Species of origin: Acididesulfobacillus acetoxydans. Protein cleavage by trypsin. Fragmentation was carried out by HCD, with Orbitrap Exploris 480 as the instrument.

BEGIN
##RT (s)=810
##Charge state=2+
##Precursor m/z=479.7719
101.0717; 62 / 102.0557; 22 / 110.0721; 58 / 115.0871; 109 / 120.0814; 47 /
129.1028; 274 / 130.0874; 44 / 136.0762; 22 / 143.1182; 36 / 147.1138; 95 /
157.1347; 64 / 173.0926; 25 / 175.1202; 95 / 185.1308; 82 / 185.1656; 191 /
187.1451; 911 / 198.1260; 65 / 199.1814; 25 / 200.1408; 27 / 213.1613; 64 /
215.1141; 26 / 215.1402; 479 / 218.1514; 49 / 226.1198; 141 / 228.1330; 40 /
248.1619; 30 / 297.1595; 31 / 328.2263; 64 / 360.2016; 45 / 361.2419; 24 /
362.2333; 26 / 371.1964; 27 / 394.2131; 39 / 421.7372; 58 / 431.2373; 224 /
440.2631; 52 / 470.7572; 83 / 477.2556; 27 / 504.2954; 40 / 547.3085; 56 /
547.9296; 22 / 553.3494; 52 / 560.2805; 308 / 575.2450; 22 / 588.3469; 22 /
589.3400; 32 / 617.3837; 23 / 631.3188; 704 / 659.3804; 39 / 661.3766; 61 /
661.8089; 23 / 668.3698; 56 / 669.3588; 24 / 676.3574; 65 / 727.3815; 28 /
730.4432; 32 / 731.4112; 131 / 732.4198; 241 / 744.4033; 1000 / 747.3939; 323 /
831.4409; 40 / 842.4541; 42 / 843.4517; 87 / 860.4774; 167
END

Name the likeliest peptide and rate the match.
TLLAEAGQR, very strong, 99%

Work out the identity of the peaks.
Imm-Q 101.0717
Imm-E 102.0557
int LA-CO 157.1347
y1 175.1202
int LA 185.1308
a2 187.1451
b2 215.1402
b3 328.2263
y3 360.2016
y4 431.2373
y5 560.2805
y6 631.3188
y7-NH3 727.3815
y7 744.4033
Likely co-fragmented peptide: VLAEGELTK, charge 2, m/z 480.28; its peaks: y1 147.1138, b2 213.1613, y2 248.1619, y5 547.3085, y6 676.3574, y7 747.3939, y8 860.4774